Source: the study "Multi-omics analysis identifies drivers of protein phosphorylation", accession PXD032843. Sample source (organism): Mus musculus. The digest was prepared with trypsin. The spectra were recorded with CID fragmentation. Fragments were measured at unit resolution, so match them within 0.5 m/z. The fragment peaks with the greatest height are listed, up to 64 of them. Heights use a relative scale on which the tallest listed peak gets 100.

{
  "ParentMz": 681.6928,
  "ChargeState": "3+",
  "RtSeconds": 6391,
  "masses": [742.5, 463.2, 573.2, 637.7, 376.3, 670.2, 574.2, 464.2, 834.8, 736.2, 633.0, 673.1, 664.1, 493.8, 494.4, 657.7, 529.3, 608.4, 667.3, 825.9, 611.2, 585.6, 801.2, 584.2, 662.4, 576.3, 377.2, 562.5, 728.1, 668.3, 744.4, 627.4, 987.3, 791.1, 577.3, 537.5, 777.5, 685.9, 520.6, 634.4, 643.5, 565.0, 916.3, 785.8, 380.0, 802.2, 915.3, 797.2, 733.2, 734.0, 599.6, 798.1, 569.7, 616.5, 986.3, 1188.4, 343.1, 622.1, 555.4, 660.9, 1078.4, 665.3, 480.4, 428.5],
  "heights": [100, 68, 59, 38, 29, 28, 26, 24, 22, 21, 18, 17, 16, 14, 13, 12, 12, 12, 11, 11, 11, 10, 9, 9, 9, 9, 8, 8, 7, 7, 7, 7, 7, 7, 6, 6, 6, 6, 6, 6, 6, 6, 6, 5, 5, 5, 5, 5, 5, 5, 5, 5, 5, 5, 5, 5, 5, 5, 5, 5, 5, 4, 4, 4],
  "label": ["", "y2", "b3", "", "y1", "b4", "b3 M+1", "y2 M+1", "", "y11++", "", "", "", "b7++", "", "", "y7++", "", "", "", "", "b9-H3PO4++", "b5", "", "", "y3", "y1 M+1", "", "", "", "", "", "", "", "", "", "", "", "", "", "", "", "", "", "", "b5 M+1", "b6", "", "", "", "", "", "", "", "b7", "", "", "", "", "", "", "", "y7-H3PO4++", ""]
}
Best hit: [TMT6plex]-ETIPMNAS[Phospho]NLSLSK[TMT6plex]
Est. probability: 70%
Other possibilities: [TMT6plex]-ETIPMNASNLS[Phospho]LSK[TMT6plex] (confidence 30%)
The doubt is over which residue is modified.
From protein: Tumor necrosis factor receptor superfamily member 6 (Fas, P25446); Taxon: Mus musculus; Precursor neutral mass: 2042.057 Da